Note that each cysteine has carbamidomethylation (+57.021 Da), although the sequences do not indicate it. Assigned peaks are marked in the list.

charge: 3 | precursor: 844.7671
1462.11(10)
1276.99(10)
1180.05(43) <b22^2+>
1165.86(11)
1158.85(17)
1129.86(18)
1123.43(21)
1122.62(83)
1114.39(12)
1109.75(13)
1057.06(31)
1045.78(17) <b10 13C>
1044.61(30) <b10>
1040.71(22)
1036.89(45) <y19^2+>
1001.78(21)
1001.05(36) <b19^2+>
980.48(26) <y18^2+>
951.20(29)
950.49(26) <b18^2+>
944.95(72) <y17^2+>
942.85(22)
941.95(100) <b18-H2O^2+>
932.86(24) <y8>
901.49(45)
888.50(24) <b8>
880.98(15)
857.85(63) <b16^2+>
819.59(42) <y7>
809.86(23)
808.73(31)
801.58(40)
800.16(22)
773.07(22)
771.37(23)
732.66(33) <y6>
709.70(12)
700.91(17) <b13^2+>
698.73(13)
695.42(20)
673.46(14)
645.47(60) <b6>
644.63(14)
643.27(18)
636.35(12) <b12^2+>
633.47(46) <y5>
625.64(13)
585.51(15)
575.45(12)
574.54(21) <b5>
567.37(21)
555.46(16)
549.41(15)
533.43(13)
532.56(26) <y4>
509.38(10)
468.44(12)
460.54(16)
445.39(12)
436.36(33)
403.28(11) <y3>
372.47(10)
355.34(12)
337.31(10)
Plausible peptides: {"[Formyl]-FLTALAQDGVINEEALSVTELDR": "85%", "something else": "15%"}
Formula: C110H178N28O40 | Theoretical neutral mass: 2531.2755 Da | Matched intensity: 48% | Bonds covered: 14 of 22 | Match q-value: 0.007 | From protein: Programmed cell death 6-interacting protein (PDCD6IP, Q8WUM4) | Organism: Homo sapiens | Precursor neutral mass: 2531.279 Da | Order not fixed by the main ion series: F1-A4, Q7-D8, G9-V10, I11-N12, E14-A15, L21-D22

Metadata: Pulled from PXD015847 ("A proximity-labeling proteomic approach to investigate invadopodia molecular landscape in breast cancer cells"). Species sampled: Homo sapiens. Recorded for this sample: strain: MDA-MB-231; material: cells; extract: avidin pulldown of biotinylated proteins. Proteins were proteolysed with trypsin. Tandem mass spectra were obtained on LTQ Orbitrap Velos. The fragment scans are low resolution (about ±0.5 m/z).